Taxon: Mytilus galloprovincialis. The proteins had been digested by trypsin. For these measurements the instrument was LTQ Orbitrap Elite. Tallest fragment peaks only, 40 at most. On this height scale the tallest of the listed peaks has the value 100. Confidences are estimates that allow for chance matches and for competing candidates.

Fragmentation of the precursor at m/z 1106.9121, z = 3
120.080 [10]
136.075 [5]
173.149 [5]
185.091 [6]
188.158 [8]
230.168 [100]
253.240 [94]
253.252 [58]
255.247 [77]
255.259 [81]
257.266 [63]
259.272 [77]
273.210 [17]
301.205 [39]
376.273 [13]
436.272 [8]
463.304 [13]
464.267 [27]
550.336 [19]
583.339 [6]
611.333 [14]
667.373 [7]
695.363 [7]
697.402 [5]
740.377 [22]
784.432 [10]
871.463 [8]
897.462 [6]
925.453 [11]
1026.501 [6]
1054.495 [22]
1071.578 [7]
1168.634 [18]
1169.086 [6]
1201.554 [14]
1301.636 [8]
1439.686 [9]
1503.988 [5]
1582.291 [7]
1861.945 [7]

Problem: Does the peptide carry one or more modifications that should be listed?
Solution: Yes, namely a TMT 6/10/11-plex tag on the N-terminus and a TMT 6/10/11-plex tag on K27.

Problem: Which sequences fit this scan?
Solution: [+229.1629]-AYFEGQEFVRPPSLGGSVPSLSSFSSK[+229.1629]
ID confidence: 99%

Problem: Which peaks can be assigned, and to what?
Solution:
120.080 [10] immonium F
136.075 [5] immonium Y
173.149 [5] ?
185.091 [6] ?
188.158 [8] ?
230.168 [100] tag ion
253.240 [94] ?
253.252 [58] ?
255.247 [77] ?
255.259 [81] ?
257.266 [63] ?
259.272 [77] ?
273.210 [17] a1
301.205 [39] b1
376.273 [13] y1
436.272 [8] a2
463.304 [13] y2
464.267 [27] b2
550.336 [19] y3
583.339 [6] a3
611.333 [14] b3
667.373 [7] ?
695.363 [7] ?
697.402 [5] y4
740.377 [22] b4
784.432 [10] y5
871.463 [8] y6
897.462 [6] a6
925.453 [11] b6
1026.501 [6] a7
1054.495 [22] b7
1071.578 [7] y8
1168.634 [18] y9
1169.086 [6] ?
1201.554 [14] b8
1301.636 [8] ?
1439.686 [9] ?
1503.988 [5] ?
1582.291 [7] ?
1861.945 [7] ?

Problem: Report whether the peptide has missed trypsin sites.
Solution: None were missed.

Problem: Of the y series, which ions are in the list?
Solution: y1, y2, y3, y4, y5, y6, y8 and y9.